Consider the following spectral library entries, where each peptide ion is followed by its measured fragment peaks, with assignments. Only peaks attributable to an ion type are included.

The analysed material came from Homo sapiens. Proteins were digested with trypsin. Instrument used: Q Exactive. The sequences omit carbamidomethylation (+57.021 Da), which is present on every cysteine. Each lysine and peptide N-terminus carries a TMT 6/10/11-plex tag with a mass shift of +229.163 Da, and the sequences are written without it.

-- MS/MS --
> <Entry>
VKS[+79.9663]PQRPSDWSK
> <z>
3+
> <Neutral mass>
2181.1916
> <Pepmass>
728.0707
Mass,RA,annotation
230.170,1000,intact tag
301.243,138,a1
329.238,131,b1
376.275,163,y1
378.262,62,b3-H3PO4++
463.307,171,y2
568.869,73,b6-H3PO4++
649.385,488,y3
665.358,355,y9++
681.330,110,int(PQRPSD)
686.496,70,b2
695.410,790,precursor-H3PO4+++
718.423,296,b9-H3PO4++
755.516,365,b3-H3PO4
948.496,307,y6
How sure: 0.99